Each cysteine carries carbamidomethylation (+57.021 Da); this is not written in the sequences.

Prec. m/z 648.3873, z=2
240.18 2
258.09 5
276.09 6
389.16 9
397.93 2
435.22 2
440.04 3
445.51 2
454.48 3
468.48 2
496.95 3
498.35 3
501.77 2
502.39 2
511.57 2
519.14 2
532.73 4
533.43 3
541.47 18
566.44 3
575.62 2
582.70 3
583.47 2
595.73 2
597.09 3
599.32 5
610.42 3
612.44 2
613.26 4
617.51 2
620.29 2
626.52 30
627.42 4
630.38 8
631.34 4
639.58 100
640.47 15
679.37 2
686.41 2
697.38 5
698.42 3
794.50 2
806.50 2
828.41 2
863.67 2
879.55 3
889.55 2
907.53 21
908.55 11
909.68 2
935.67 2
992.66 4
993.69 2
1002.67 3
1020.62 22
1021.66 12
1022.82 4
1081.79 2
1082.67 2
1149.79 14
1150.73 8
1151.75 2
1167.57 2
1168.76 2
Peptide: LTPRAASPIIEK
Confidence in the match: 0.99
Alternatives: n/a
Matched intensity: 63% | Organism: Bacillus subtilis | Observed mass: 1294.760 Da | Stretches of unproven order: L1-T2, P3-A6
Ions assigned:
276.09 → y2
389.16 → y3
502.39 → y4
599.32 → y5
541.47 → y10^2+
610.42 → b6
697.38 → b7
907.53 → b9
1020.62 → b10
1149.79 → b11
258.09 → y2-H2O
679.37 → b7-H2O
889.55 → b9-H2O
1002.67 → b10-H2O
879.55 → a9
992.66 → a10
639.58 → precursor-H2O^2+
908.55 → b9 13C
1021.66 → b10 13C
1150.73 → b11 13C

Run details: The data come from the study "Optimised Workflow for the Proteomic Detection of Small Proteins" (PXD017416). The sample comes from Bacillus subtilis subsp. subtilis str. 168. Sample conditions: strain: 168 trp+; material: cells (intracellular proteins); extract: Lys-C digest; method: LTQ Orbitrap Elite, CID. The method of fragmentation was CID. Expect fragment mass errors of up to 0.5 m/z.